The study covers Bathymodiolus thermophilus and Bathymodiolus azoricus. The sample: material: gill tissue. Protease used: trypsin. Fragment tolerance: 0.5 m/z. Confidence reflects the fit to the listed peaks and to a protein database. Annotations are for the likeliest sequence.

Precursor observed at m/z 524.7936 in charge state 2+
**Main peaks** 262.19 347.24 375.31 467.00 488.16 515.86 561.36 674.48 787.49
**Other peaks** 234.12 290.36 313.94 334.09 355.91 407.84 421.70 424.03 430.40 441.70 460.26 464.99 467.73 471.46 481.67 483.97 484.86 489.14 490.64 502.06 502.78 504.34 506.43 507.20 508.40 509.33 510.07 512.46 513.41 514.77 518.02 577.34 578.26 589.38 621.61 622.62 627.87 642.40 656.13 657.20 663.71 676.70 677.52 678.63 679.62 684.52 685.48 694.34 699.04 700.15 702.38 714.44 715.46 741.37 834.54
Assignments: 460.26: y(4) | 561.36: y(5) +T | 674.48: y(6) +I | 787.49: y(7) +L | 262.19: b(2) +NF | 375.31: b(3) +L | 589.38: b(5) +IT | 702.38: b(6) +I | 684.52: b(6)-H2O | 234.12: a(2) | 347.24: y(3) or a(3) | 515.86: precursor-H2O^2+
Candidate: NFLITIGDR
Chance of being right: 99%
Molecular formula: C47H77N13O14 | Matched intensity: 53% | Bonds covered: 5 of 8 | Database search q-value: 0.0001 | Observed mass: 1047.573 Da